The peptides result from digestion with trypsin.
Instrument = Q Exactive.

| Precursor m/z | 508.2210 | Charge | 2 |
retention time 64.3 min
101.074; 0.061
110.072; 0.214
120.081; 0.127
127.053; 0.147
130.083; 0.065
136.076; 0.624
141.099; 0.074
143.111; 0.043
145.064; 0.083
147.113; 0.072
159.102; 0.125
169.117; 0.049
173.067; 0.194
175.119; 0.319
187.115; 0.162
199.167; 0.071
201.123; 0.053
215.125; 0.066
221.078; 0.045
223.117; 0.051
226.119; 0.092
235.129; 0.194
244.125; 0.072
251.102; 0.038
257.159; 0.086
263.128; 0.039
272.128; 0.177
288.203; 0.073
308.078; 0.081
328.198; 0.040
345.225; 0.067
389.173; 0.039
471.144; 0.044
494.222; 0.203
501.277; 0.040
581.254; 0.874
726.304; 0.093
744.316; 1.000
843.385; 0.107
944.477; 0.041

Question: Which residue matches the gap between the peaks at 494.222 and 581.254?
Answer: Delta = 87.032; match: serine (S) (residue mass 87.032).

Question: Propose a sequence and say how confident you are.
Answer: GDVYSC(+45.99)AVR (99%)

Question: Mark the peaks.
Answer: Imm-Y at 136.076; y1 at 175.119; internal YS at 251.102; y2-NH3 at 257.159; y3-NH3 at 328.198; y3 at 345.225; y4 at 494.222; y5 at 581.254; y6-H2O at 726.304; y6 at 744.316; y7 at 843.385

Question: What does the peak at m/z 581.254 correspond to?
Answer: The ion observed at m/z 581.254 is y5. It represents the last 5 residues (SCAVR), charge 1+.

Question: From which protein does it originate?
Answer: MHC class II antigen alpha (B-LA, E9M255), residues 184 to 192 (shared; other genes: 10).

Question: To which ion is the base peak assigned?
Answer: At m/z 744.316: y6, corresponding to the last 6 residues (YSCAVR), charge 1+.

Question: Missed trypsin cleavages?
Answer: Missed sites: 0.